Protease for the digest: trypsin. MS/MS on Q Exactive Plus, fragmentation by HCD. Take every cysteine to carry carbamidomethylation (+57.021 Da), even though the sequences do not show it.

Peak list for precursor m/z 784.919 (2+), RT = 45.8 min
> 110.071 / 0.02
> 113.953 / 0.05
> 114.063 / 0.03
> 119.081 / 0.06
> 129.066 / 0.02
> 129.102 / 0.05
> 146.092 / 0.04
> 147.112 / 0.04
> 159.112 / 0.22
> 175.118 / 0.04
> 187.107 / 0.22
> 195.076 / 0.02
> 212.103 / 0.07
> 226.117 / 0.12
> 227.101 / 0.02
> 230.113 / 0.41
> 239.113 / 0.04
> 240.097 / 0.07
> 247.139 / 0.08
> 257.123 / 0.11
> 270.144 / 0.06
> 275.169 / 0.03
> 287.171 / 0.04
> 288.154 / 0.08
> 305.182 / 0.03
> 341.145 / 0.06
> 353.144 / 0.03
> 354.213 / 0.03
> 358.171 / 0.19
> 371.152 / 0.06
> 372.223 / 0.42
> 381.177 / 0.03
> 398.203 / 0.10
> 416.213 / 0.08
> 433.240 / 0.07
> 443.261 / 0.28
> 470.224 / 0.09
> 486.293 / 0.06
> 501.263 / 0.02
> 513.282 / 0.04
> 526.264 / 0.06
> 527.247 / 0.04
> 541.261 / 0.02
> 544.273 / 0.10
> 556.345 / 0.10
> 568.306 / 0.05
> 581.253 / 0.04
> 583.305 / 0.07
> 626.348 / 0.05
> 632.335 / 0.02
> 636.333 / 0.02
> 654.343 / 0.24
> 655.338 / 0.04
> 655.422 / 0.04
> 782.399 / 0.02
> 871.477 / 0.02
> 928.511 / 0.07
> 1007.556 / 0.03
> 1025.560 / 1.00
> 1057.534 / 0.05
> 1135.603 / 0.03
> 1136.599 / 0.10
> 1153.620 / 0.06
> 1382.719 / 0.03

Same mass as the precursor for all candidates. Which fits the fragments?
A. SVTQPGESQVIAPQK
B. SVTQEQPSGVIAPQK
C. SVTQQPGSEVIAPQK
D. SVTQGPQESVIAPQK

Choice C (SVTQQPGSEVIAPQK).

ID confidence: 99%
Identified fragments: 129.102 y1-18; 147.112 y1; 159.112 a2; 187.107 b2; 212.103 int TQ-18; 226.117 int QP; 230.113 int TQ; 257.123 int QQ; 270.144 b3-18; 275.169 y2; 288.154 b3; 354.213 y3-18; 358.171 int TQQ; 371.152 int PGSE; 372.223 y3; 398.203 b4-18; 416.213 b4; 443.261 y4; 470.224 int PGSEV; 513.282 y10^2; 526.264 b5-18; 527.247 b5-17; 544.273 b5; 556.345 y5; 568.306 y11-18^2; 583.305 int PGSEVI; 632.335 y12-18^2; 655.422 y6; 871.477 y8; 928.511 y9; 1007.556 y10-18; 1025.560 y10; 1135.603 y11-18; 1136.599 y11-17; 1153.620 y11; 1382.719 y13